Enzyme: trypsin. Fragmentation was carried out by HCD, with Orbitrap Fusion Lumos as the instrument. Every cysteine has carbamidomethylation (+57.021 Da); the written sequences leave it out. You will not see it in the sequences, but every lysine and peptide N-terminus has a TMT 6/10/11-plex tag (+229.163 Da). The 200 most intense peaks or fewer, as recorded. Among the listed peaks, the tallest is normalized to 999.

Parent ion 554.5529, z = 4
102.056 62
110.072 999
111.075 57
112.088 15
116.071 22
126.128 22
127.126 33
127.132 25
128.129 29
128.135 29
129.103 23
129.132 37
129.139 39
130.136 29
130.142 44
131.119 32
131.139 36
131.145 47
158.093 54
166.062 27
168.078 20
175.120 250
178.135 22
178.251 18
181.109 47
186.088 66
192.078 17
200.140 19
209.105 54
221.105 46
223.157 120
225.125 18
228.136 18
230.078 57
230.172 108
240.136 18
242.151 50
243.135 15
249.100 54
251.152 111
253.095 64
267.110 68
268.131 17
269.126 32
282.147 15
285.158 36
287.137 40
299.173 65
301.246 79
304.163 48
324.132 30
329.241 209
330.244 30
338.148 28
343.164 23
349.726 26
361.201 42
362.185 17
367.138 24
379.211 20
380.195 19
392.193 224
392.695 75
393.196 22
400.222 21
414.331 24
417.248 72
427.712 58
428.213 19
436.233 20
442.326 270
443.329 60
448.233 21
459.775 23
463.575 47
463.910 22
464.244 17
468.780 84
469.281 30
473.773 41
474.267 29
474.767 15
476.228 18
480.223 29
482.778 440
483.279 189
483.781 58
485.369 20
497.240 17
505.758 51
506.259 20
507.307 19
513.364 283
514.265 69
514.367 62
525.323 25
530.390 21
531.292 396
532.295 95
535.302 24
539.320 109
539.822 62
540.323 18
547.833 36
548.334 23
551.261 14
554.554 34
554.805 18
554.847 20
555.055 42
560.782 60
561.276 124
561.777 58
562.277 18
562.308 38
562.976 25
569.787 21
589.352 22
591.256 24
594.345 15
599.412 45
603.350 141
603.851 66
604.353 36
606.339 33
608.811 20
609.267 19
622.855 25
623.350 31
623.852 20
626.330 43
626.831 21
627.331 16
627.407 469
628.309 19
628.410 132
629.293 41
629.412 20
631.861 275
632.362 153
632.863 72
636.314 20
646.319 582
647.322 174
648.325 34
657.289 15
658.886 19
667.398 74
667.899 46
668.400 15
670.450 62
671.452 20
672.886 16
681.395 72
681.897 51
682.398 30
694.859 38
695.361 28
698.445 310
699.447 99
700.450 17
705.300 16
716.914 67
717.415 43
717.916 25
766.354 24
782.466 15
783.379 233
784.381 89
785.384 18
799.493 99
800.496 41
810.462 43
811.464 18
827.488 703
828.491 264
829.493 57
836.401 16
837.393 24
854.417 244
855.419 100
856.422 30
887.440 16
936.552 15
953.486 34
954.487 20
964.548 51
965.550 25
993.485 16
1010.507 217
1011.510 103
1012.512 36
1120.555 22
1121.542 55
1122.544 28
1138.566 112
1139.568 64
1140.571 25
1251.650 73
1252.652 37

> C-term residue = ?
Arginine (R).

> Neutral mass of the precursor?
The m/z less the proton mass (1.00728), all multiplied by 4, is 2214.182 Da.

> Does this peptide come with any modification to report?
Nope.

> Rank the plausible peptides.
  VIANAEHLQGVAHDNLER: secure, 99%

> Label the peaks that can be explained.
175.120 y1+ +R | 304.163 y2+ +E | 417.248 y3+ +L | 531.292 y4+ +N | 646.319 y5+ +D | 783.379 y6+ +H | 392.193 y6++ | 854.417 y7+ +A | 427.712 y7++ | 953.486 y8+ +V | 1010.507 y9+ +G | 505.758 y9++ | 1138.566 y10+ +Q | 569.787 y10++ | 380.195 y10+++ | 1251.650 y11+ +L | 626.330 y11++ | 694.859 y12++ +H | 463.575 y12+++ | 887.440 y16++ | 329.241 b1+ +V | 442.326 b2+ +I | 513.364 b3+ +A | 627.407 b4+ +N | 698.445 b5+ +A | 827.488 b6+ +E | 964.548 b7+ +H | 482.778 b7++ | 539.320 b8++ +L | 603.350 b9++ +Q | 631.861 b10++ +G | 681.395 b11++ +V | 716.914 b12++ +A | 562.308 b14+++ +HD | 158.093 y1-NH3+ | 287.137 y2-NH3+ | 400.222 y3-NH3+ | 514.265 y4-NH3+ | 628.309 y5-H2O+ | 629.293 y5-NH3+ | 766.354 y6-NH3+ | 836.401 y7-H2O+ | 837.393 y7-NH3+ | 993.485 y9-NH3+ | 497.240 y9-NH3++ | 1120.555 y10-H2O+ | 1121.542 y10-NH3+ | 560.782 y10-H2O++ | 561.276 y10-NH3++ | 810.462 b6-NH3+ | 473.773 b7-H2O++ | 474.267 b7-NH3++ | 594.345 b9-H2O++ | 622.855 b10-H2O++ | 623.350 b10-NH3++ | 672.886 b11-NH3++ | 301.246 a1+ | 414.331 a2+ | 485.369 a3+ | 599.412 a4+ | 670.450 a5+ | 799.493 a6+ | 936.552 a7+ | 554.554 prec++++ | 181.109 internal AH-CO | 186.088 internal AN | 200.140 internal NL-CO | 209.105 internal AH | 223.157 internal HL-CO | 225.125 internal LE-H2O | 228.136 internal NL | 230.078 internal DN | 242.151 internal LQ | 243.135 internal LE | 249.100 internal EH-H2O | 251.152 internal HL | 253.095 internal HD | 267.110 internal EH | 285.158 internal QGV | 299.173 internal IAN | 324.132 internal AHD | 338.148 internal AEH | 343.164 internal DNL | 367.138 internal HDN | 379.211 internal HLQ | 436.233 internal HLQG | 480.223 internal HDNL | 102.056 imm E | 110.072 imm H | 112.088 imm R-NH3 | 230.172 cleaved tag | 126.128 reporter | 127.126 reporter | 127.132 reporter | 128.129 reporter | 128.135 reporter | 129.132 reporter | 129.139 reporter | 130.136 reporter | 130.142 reporter | 131.139 reporter | 131.145 reporter | 111.075 imm H isotope | 330.244 b1+ isotope | 392.695 y6++ isotope | 393.196 y6++ 2nd isotope | 428.213 y7++ isotope | 443.329 b2+ isotope | 463.910 y12+++ isotope | 464.244 y12+++ 2nd isotope | 474.767 b7-NH3++ isotope | 483.279 b7++ isotope | 483.781 b7++ 2nd isotope | 506.259 y9++ isotope | 514.367 b3+ isotope | 532.295 y4+ isotope | 539.822 b8++ isotope | 540.323 b8++ 2nd isotope | 554.805 prec++++ isotope | 555.055 prec++++ 2nd isotope | 561.777 y10-NH3++ isotope | 562.277 y10-NH3++ 2nd isotope | 603.851 b9++ isotope | 604.353 b9++ 2nd isotope | 623.852 b10-NH3++ isotope | 626.831 y11++ isotope | 627.331 y11++ 2nd isotope | 628.410 b4+ isotope | 629.412 b4+ 2nd isotope | 632.362 b10++ isotope | 632.863 b10++ 2nd isotope | 647.322 y5+ isotope | 648.325 y5+ 2nd isotope | 671.452 a5+ isotope | 681.897 b11++ isotope | 682.398 b11++ 2nd isotope | 695.361 y12++ isotope | 699.447 b5+ isotope | 700.450 b5+ 2nd isotope | 717.415 b12++ isotope | 717.916 b12++ 2nd isotope | 784.381 y6+ isotope | 785.384 y6+ 2nd isotope | 800.496 a6+ isotope | 811.464 b6-NH3+ isotope | 828.491 b6+ isotope | 829.493 b6+ 2nd isotope | 855.419 y7+ isotope | 856.422 y7+ 2nd isotope | 954.487 y8+ isotope | 965.550 b7+ isotope | 1011.510 y9+ isotope | 1012.512 y9+ 2nd isotope | 1122.544 y10-NH3+ isotope | 1139.568 y10+ isotope | 1140.571 y10+ 2nd isotope | 1252.652 y11+ isotope

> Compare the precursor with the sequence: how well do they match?
The mass error is +5.3 ppm, as the calculated m/z is 554.5500.